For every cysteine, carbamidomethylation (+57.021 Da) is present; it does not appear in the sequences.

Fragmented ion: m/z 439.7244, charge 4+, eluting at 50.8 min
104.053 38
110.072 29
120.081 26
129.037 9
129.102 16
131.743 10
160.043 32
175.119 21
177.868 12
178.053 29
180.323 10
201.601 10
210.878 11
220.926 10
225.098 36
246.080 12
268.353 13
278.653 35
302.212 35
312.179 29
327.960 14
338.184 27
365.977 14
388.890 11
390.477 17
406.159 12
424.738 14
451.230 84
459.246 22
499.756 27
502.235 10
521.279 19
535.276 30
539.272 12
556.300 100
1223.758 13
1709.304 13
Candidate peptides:
- SHLPTHLDPAMPFHR, 99%
Molecular formula: C79H118N24O20S | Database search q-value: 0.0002 | Protein match: Nuclear receptor corepressor 1 (NCOR1, O75376) | Measured neutral mass: 1754.868 Da
What each peak is: y4+ 556.300, b8++ 451.230, imm(M) 104.053, b2+ 225.098, y4++ 278.653, b10++ 535.276, y2+ 312.179, imm(H) 110.072, b9++ 499.756, b3+ 338.184, imm(F) 120.081, y3+ 459.246, y1+ 175.119, y4-NH3+ 539.272

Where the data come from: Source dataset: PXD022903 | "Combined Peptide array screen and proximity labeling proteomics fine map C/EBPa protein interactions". In terms of species, the sample is from Homo sapiens. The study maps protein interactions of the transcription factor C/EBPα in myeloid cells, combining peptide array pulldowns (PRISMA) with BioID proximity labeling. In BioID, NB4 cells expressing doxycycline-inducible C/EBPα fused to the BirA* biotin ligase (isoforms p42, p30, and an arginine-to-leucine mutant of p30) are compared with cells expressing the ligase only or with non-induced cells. Proteins were cut into peptides with trypsin. Peptides were fragmented with HCD.